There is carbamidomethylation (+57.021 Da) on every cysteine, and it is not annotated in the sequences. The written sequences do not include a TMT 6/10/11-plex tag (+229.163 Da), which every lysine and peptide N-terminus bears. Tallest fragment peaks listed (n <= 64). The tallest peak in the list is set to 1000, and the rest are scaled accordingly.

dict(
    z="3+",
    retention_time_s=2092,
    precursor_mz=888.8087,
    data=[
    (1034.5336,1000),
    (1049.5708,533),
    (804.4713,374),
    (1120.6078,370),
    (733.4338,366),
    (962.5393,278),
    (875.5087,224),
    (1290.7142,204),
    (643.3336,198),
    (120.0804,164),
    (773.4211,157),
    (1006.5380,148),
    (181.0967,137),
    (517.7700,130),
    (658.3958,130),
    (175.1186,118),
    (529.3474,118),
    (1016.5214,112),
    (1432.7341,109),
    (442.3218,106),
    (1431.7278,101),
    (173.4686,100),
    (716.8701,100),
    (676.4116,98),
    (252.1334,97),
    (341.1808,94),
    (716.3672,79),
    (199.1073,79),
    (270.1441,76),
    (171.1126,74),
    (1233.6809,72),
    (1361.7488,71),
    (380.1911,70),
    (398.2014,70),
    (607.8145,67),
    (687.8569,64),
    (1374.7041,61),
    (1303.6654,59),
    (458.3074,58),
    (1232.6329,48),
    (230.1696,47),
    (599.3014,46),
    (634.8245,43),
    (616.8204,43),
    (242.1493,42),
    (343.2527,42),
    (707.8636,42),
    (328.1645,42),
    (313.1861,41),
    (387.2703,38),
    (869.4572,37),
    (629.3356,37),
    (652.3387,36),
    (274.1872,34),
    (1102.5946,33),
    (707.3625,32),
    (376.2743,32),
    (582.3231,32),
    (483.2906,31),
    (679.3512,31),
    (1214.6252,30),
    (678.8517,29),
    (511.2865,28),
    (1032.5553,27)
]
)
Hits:
#1 IVSEN(deam)NFPTAAGLASSAAGFAALVR | 0.98
PTMs: deamidation on N5
Error: -3.0 ppm
Matched intensity: 81%
Bonds covered: 20 of 24
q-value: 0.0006
Organism: Chaetomium thermophilum
Order taken from the database: S3-E4, N6-F7, P8-T9, F20-A21
Peak labels:
175.1186  y1+
274.1872  y2+
387.2703  y3+
458.3074  y4+
676.4116  y6+
733.4338  y7+
804.4713  y8+
875.5087  y9+
962.5393  y10+
1049.5708  y11+
1120.6078  y12+
1233.6809  y13+
1290.7142  y14+
1361.7488  y15+
343.2527  b1+
442.3218  b2+
658.3958  b4+
773.4211  b5+
1034.5336  b7+
1232.6329  b9+
1303.6654  b10+
1374.7041  b11+
1431.7278  b12+
1102.5946  y12-H2O+
869.4572  b6-H2O+
1016.5214  b7-H2O+
1214.6252  b9-H2O+
1006.5380  a7+
171.1126  int GL
181.0967  int PT-H2O
199.1073  int PT
242.1493  int AGL
252.1334  int PTA-H2O
270.1441  int PTA
313.1861  int AAGL
341.1808  int PTAA
398.2014  int PTAAG
511.2865  int PTAAGL
120.0804  imm F
230.1696  cleaved tag
1432.7341  b12+ isotope

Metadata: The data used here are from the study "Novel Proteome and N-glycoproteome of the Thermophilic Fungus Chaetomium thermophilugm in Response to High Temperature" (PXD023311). Sample organism: Thermochaetoides thermophila. The sample: strain: CGMCC 3.17990; material: mycelium; medium: CCM medium; time: 3 days growth; temperature: 30, 50 and 55 °C mixed in one TMT set; fraction: 1. Protein cleavage by trypsin. MS2 spectra: HCD, acquired on Q Exactive Plus.